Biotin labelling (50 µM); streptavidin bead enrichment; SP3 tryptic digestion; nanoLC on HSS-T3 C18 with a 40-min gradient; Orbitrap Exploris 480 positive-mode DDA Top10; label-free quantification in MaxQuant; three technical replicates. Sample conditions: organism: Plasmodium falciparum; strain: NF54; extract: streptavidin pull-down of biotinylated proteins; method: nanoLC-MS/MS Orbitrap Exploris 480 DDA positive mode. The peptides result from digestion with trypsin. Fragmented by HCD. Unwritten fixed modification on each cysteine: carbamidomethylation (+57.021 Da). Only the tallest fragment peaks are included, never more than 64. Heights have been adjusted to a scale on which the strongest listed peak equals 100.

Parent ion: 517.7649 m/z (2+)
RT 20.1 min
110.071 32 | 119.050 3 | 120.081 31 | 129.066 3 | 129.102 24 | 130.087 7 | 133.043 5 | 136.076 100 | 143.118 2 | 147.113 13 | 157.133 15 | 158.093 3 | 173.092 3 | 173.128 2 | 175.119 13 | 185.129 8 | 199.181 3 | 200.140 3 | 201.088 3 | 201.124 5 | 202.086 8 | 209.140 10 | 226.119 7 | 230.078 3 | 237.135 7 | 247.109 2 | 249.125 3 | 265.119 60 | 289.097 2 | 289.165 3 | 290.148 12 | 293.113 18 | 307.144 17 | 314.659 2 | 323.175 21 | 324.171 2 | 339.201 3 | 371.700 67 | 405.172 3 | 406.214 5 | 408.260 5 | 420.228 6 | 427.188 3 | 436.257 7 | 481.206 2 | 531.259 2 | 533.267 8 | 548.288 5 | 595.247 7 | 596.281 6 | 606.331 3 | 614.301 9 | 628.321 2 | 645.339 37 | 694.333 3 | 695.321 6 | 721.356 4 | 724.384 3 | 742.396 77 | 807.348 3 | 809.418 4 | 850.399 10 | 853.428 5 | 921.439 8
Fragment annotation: y1-H2O 129.102, y1-NH3 130.087, C(cam) immonium 133.043, y1 147.113, a2 157.133, b2 185.129, y2 307.144, y3 406.214, y5 606.331, y6 721.356, y7 850.399, y8 921.439
Peptide: LAEDSIVCK
Conf.: very likely
Modifications: only the fixed ones | Molecular formula: C43H75N11O16S | Monoisotopic mass: 1033.5114 Da | Explained intensity: 16% | Backbone bonds with an ion: 7 of 8 | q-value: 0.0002 | Neutral mass: 1033.515 Da
Another precursor seems to contribute: HVEDNFYIKDDR/3 at m/z 517.58, with y1 175.119, b2 237.135, y2 290.148, y3 405.172, b4 481.206, y4 533.267, b5 595.247, y6 809.418